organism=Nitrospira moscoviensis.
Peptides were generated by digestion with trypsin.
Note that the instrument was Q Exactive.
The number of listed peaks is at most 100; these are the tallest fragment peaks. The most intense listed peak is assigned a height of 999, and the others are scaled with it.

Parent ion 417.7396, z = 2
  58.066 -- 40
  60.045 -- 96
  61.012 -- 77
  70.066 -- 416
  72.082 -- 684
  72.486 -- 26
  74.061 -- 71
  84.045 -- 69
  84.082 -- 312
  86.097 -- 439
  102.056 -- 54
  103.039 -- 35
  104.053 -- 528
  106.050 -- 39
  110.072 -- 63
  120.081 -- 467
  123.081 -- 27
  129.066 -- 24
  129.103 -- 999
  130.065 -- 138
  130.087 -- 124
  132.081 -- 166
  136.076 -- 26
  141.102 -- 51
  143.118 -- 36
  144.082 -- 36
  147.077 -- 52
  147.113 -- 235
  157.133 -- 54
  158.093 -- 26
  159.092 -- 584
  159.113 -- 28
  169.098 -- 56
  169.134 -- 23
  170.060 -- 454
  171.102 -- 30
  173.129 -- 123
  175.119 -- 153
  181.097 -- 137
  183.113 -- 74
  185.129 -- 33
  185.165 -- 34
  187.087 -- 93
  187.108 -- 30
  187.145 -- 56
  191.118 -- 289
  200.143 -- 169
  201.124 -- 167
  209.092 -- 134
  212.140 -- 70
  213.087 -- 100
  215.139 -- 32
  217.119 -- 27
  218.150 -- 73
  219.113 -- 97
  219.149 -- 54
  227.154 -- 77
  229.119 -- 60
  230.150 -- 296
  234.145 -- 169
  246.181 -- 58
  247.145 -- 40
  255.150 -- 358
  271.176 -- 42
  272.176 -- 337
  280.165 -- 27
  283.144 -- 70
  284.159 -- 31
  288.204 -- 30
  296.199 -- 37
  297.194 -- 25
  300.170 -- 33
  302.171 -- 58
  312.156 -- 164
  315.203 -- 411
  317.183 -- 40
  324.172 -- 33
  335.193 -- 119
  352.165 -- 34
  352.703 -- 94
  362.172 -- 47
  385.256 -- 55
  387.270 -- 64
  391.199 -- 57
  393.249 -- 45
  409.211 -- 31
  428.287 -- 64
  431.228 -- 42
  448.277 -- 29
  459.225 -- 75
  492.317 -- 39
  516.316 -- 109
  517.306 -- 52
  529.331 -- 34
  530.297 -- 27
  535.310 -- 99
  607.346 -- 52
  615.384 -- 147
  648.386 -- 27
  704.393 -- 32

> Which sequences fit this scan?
{"WLSLTKS": "99%"}

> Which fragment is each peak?
W immonium	159.092
L/I immonium	86.097
a2	272.176
K-NH3 immonium	84.082
y2	234.145
y3	335.193
y5	535.310
S immonium	60.045
T immonium	74.061
y5-H2O	517.306
y3-H2O	317.183
y1	106.050
b2	300.170
y4	448.277
y6	648.386
y2-NH3	217.119

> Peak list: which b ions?
b2.

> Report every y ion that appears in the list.
y1, y2, y3, y4, y5 and y6.

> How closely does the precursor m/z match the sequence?
The calculated m/z comes out at 417.7396, for an error of -0.1 ppm.

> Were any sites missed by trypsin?
Yes, 1; the enzyme did not cut after K6.